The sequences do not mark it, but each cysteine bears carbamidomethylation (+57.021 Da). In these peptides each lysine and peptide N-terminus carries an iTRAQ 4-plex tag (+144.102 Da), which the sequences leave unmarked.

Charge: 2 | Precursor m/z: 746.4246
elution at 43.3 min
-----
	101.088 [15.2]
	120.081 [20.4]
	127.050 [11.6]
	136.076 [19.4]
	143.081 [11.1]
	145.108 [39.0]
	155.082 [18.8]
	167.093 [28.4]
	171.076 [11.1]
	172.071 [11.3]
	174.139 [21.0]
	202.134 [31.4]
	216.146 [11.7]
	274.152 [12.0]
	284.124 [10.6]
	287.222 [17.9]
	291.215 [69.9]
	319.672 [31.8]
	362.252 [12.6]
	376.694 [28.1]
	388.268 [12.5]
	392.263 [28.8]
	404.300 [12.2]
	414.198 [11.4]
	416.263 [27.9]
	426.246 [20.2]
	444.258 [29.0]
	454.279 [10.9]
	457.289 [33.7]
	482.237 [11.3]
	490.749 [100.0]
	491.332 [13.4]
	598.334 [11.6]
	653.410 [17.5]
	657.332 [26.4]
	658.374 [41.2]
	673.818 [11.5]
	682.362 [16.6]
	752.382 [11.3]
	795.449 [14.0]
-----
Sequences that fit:
1. GLPGEVLGAQPGPR (90%)
Elemental formula: C63[13C]3H110N19[15N]O19; Error: +1.3 ppm; Matched intensity: 17%; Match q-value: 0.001; Precursor neutral mass: 1490.835 Da
Ions assigned:
-----
	101.088 [15.2] unknown
	120.081 [20.4] unknown
	127.050 [11.6] unknown
	136.076 [19.4] unknown
	143.081 [11.1] unknown
	145.108 [39.0] cleaved tag
	155.082 [18.8] unknown
	167.093 [28.4] unknown
	171.076 [11.1] unknown
	172.071 [11.3] unknown
	174.139 [21.0] unknown
	202.134 [31.4] b1
	216.146 [11.7] unknown
	274.152 [12.0] unknown
	284.124 [10.6] unknown
	287.222 [17.9] a2
	291.215 [69.9] unknown
	319.672 [31.8] unknown
	362.252 [12.6] unknown
	376.694 [28.1] unknown
	388.268 [12.5] unknown
	392.263 [28.8] unknown
	404.300 [12.2] unknown
	414.198 [11.4] unknown
	416.263 [27.9] unknown
	426.246 [20.2] y4
	444.258 [29.0] unknown
	454.279 [10.9] unknown
	457.289 [33.7] unknown
	482.237 [11.3] unknown
	490.749 [100.0] unknown
	491.332 [13.4] unknown
	598.334 [11.6] b5
	653.410 [17.5] unknown
	657.332 [26.4] unknown
	658.374 [41.2] unknown
	673.818 [11.5] unknown
	682.362 [16.6] y7
	752.382 [11.3] unknown
	795.449 [14.0] y8
-----

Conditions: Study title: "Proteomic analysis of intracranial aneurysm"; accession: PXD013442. The biological material was derived from Homo sapiens. Conditions of this sample: material: brain vessel tissue; groups in itraq mix: control and three intracranial aneurysm subgroups (pooled). The digestion used trypsin. Recorded with HCD fragmentation (instrument: LTQ Orbitrap).